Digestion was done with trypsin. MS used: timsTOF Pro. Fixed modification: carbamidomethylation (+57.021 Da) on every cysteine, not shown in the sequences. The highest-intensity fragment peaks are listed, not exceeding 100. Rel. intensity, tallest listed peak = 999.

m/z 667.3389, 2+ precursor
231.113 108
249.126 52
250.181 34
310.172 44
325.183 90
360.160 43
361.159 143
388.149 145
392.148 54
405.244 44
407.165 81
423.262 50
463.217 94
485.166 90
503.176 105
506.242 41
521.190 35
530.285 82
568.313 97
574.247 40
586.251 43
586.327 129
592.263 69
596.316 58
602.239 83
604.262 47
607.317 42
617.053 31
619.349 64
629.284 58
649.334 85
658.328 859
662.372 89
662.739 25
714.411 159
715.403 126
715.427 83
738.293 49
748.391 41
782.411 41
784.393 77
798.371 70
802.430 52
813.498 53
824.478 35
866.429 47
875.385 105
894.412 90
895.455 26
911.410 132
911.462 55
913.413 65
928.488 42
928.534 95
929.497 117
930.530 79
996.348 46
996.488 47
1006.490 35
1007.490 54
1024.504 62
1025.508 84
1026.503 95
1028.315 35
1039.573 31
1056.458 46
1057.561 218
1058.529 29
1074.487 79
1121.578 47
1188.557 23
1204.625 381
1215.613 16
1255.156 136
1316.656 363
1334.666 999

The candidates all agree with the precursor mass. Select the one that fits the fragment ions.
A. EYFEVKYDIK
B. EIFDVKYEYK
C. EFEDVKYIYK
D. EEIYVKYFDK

Pick C, EFEDVKYIYK. b and y ion matches: 2 for A, 4 for B, 10 for C and 1 for D.

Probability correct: 99%
What each peak is: a2 249.126 | y2 310.172 | b3-H2O 388.149 | internal-FED 392.148 | y3 423.262 | b4-H2O 503.176 | b4 521.190 | y4-H2O 568.313 | y4 586.327 | b5-H2O 602.239 | parent-H2O^2 658.328 | y5 714.411 | y6 813.498 | b7 911.410 | b8-H2O 1006.490 | b8-NH3 1007.490 | b8 1024.504 | y8 1057.561 | y9 1204.625